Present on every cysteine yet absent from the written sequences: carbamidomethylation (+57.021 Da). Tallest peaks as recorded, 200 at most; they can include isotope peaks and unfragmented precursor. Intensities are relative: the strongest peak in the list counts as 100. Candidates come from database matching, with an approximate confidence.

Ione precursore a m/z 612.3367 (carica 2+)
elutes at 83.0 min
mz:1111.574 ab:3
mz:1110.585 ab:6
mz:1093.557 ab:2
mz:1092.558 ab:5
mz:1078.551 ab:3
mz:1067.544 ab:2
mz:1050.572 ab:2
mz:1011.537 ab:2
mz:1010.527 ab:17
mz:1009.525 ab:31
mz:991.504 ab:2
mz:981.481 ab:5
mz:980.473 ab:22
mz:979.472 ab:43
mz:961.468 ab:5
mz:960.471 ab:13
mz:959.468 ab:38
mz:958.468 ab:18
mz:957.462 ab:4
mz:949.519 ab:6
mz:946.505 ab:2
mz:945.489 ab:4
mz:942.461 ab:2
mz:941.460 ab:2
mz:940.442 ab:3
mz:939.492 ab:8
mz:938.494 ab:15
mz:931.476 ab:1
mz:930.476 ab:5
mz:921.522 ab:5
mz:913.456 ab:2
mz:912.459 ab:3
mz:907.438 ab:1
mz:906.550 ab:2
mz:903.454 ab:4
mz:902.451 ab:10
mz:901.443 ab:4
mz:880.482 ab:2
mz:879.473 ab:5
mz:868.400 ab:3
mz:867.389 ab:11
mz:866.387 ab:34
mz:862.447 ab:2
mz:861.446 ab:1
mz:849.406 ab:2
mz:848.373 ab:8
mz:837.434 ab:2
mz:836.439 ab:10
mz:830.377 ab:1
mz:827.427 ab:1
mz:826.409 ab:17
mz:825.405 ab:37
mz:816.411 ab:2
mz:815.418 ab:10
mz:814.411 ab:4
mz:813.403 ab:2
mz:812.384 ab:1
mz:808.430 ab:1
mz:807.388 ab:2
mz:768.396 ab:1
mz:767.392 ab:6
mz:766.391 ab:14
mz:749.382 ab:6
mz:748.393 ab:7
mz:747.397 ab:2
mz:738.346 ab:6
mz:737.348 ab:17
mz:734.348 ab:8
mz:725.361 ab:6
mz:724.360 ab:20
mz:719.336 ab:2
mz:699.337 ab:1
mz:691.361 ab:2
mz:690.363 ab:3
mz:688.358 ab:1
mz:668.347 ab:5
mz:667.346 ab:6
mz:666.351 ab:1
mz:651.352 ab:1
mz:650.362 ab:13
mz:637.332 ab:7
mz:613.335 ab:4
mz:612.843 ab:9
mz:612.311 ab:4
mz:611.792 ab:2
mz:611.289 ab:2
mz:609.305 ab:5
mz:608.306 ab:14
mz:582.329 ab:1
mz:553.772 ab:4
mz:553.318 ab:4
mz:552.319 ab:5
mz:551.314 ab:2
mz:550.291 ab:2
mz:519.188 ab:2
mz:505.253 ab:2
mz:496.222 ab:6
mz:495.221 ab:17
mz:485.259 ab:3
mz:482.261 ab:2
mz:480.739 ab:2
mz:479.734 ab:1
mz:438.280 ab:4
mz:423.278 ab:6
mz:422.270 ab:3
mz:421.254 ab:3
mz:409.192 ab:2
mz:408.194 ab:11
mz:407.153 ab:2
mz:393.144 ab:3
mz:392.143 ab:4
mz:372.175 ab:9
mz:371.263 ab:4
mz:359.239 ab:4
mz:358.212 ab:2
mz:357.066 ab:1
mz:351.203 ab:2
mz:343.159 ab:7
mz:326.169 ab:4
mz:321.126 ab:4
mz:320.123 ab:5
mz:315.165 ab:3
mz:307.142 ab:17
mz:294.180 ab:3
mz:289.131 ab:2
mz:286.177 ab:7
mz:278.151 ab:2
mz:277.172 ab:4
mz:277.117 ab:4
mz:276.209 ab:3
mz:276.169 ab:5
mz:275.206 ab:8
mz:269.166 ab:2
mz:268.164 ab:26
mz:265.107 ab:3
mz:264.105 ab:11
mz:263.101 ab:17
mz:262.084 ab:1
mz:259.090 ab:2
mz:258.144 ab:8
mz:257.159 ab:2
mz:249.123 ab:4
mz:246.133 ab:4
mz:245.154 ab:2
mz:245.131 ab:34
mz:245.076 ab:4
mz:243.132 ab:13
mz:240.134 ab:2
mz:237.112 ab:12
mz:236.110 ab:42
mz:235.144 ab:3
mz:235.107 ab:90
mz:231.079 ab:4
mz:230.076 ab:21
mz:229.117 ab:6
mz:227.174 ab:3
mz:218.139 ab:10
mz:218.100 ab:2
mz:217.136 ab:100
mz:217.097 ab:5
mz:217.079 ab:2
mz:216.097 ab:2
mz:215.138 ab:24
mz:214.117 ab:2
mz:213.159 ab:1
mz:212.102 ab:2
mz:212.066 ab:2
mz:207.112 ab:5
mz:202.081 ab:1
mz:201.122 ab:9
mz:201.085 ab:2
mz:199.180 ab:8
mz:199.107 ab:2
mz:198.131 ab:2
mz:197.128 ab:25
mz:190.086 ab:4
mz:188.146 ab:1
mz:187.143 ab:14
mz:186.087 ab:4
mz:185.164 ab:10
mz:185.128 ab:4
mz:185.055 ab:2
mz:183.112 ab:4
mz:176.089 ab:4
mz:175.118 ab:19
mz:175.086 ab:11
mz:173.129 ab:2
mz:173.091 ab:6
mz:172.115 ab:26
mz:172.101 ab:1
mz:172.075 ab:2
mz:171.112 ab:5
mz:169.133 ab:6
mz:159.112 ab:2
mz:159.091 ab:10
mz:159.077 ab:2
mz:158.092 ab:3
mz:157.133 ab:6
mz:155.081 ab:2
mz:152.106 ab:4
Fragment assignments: 825.405 y7, 1009.525 y9, 268.164 b3-H2O, 197.128 b2-H2O, 215.138 b2, 724.360 y6, 175.118 y1, 1010.527 y9 isotope, 826.409 y7 isotope, 938.494 y8, 187.143 a2, 939.492 y8 isotope, 286.177 b3, 637.332 y5, 1110.585 y10, 725.361 y6 isotope, 1092.558 y10-H2O, 421.254 y3, 158.092 y1-NH3, 269.166 b3-H2O isotope, 198.131 b2-H2O isotope, 1011.537 y9 2nd isotope, 807.388 y7-H2O, 1093.557 y10-H2O isotope, 550.291 y4, 257.159 y2-NH3, 991.504 y9-H2O, 188.146 a2 isotope
Ranked matches:
  LTALTSSEFVR - firm, 99%
Modifications: none | Chemical formula: C54H90N14O18 | Explained intensity: 21% | Backbone bonds with an ion: 9 of 10 | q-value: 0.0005 | Order not shown by the fragments: F9-V10

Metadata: Peptides were produced with trypsin as the protease. For these measurements the instrument was Q Exactive and fragmentation was done by HCD.